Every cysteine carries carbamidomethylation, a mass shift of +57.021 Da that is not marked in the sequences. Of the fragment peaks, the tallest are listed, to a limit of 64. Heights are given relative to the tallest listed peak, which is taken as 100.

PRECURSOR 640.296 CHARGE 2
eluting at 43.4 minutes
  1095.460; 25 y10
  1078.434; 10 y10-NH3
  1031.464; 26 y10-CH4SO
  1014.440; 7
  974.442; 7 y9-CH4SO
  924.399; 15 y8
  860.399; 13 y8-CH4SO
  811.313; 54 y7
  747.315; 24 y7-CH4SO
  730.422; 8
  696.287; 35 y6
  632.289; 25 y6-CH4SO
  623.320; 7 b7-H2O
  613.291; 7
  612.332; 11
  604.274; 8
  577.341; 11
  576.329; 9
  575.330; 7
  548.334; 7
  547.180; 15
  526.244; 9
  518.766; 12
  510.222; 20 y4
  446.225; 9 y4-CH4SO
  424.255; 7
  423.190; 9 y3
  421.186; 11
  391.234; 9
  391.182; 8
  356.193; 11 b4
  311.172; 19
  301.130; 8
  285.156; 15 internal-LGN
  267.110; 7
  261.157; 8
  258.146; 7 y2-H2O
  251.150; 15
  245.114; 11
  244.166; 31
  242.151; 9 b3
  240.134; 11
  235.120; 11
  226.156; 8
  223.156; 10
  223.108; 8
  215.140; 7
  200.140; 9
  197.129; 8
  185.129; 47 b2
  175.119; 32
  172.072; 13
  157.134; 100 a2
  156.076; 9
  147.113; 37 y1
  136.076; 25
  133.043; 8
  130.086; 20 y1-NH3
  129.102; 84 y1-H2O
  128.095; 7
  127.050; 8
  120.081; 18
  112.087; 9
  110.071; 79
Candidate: ALGNLDGESM(ox)EK (near certain, 99%)
Monoisotopic mass: 1278.5762 Da
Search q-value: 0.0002
Measured neutral mass: 1278.577 Da
Termini: one end was not made by the enzyme

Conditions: Proteolytic enzyme: trypsin. Spectra were acquired by HCD fragmentation; the instrument was Orbitrap Exploris 480.